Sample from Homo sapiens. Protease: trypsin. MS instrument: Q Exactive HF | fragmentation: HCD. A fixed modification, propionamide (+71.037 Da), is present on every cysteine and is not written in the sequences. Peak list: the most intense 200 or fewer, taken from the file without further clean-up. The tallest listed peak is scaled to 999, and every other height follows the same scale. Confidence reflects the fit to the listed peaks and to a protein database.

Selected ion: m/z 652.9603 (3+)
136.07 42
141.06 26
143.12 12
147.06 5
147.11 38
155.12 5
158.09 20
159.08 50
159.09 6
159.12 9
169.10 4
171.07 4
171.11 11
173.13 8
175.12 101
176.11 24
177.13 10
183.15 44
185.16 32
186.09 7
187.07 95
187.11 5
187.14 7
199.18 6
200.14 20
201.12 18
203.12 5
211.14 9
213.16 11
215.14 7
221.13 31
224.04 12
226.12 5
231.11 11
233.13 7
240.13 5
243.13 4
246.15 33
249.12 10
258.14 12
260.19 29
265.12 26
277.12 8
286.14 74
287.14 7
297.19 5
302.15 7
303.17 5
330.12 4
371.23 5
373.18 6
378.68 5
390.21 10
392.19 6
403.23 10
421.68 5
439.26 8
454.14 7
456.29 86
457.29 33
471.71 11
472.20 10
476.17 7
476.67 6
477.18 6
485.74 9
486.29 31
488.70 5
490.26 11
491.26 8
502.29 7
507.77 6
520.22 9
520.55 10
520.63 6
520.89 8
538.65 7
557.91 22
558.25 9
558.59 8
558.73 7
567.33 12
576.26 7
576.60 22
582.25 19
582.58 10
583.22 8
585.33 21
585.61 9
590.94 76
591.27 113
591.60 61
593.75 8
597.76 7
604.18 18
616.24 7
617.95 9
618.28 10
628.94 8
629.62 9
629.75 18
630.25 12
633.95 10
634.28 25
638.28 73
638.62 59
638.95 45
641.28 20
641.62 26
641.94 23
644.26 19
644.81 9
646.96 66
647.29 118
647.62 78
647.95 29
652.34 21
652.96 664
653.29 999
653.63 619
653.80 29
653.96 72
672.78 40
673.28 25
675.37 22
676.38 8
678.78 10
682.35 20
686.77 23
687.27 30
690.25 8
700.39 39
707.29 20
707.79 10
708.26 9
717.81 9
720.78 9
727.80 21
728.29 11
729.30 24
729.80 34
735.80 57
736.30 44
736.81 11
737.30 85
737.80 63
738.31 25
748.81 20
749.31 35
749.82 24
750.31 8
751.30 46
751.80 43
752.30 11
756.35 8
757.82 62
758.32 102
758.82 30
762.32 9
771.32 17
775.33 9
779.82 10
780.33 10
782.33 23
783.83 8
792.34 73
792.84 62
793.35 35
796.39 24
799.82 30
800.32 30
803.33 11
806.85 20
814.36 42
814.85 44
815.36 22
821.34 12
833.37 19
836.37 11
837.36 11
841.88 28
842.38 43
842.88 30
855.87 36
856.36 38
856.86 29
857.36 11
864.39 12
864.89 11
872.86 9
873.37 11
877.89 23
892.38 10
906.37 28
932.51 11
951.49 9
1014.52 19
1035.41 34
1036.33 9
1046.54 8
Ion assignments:
136.07	imm. Y
158.09	y(1)-NH3
159.08	a(2)
175.12	y(1)
187.07	b(2)
246.15	y(2)
258.14	a(3)
286.14	b(3)
287.14	b(3) M+1
439.26	y(4)-NH3
456.29	y(4)
457.29	y(4) M+1
557.91	y(14)³⁺
558.25	y(14)³⁺ M+1
558.59	y(14)³⁺ M+2
590.94	y(15)³⁺
591.27	y(15)³⁺ M+1
591.60	y(15)³⁺ M+2
646.96	prec-H2O³⁺
647.29	prec-NH3³⁺
647.62	prec-NH3³⁺ M+1
647.95	prec-NH3³⁺ M+2
652.96	prec³⁺
653.29	prec³⁺ M+1
653.63	prec³⁺ M+2
653.96	prec³⁺ M+3
678.78	y(11)²⁺
720.78	y(12)-NH3²⁺
729.30	y(12)²⁺
729.80	y(12)²⁺ M+1
771.32	y(13)-NH3²⁺
779.82	y(13)²⁺
833.37	y(7)-H2O
836.37	y(14)²⁺
Leading candidate: GEVITTYCPANNEPIAR with a calcium ion in place of two protons (+37.947 Da); the site is not settled (prob. 0.90)
Observed mass: 1955.859 Da